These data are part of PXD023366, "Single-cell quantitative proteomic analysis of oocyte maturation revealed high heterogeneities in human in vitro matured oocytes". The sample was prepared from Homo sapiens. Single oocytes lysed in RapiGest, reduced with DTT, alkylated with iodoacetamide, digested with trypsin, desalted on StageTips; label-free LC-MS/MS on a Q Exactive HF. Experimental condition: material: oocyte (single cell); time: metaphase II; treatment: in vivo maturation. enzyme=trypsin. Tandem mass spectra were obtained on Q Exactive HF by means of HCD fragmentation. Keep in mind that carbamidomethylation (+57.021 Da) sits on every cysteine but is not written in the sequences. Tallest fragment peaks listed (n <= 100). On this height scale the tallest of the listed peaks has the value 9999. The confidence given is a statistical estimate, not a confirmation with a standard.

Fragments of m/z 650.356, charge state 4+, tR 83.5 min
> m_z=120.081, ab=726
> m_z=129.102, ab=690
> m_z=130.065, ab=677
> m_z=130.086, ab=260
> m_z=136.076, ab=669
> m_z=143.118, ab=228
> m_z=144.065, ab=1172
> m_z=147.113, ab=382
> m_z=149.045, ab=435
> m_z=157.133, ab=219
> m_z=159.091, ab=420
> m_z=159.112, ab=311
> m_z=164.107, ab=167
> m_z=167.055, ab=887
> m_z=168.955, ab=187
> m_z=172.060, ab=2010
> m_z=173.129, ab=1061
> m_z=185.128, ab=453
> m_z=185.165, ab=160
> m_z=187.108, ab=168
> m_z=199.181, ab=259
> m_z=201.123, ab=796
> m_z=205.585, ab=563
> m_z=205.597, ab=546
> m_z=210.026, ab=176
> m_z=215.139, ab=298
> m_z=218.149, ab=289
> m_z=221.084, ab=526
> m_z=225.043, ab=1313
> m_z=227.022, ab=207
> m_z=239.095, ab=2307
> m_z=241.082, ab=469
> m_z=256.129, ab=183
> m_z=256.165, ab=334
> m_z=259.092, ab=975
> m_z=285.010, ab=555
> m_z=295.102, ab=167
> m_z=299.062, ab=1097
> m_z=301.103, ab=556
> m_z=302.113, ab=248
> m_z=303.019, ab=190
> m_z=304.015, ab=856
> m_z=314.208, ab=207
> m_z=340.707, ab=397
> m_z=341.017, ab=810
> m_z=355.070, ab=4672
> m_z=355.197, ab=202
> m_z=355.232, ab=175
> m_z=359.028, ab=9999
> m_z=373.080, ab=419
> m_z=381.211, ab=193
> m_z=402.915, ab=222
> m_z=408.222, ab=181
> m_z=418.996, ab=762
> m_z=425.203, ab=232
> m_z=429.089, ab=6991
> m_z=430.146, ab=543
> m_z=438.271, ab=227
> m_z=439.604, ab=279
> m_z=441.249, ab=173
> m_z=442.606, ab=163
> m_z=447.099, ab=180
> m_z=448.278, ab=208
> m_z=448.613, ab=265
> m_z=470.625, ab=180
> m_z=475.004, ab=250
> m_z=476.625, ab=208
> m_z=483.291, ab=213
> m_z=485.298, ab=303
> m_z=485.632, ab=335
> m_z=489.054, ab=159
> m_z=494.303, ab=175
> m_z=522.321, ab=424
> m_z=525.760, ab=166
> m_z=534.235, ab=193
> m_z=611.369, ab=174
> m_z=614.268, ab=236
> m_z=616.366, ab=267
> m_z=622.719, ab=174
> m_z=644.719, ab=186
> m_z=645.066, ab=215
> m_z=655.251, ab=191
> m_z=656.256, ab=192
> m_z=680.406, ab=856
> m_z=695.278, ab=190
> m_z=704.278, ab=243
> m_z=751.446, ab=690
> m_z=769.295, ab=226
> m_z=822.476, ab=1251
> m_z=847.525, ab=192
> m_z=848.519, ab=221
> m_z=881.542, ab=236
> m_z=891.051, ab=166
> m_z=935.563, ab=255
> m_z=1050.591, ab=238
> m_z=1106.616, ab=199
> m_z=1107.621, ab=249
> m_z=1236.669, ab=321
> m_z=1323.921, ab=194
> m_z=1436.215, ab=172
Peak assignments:
147.113: y1 +K
680.406: y6
340.707: y6^2
751.446: y7 +A
822.476: y8 +A
935.563: y9 +L
1050.591: y10 +D
1236.669: y11 +W
201.123: b2 +SL
314.208: b3 +L
129.102: y1-H2O
130.086: y1-NH3
173.129: a2
136.076: imm Y
159.091: imm W
ID: SLLTGGYNLASVSVWDLAAPSLHVK 90%
Mods: none
Molecular formula: C119H188N30O35
Bond coverage: 9 of 24
Protein match: Transducin-like enhancer protein 6 (TLE6, Q9H808)
Position in protein: 348-372
Species: Homo sapiens
Observed mass: 2597.395 Da
Residues whose order the peaks leave open: S1-L2, T4-V14, P20-V24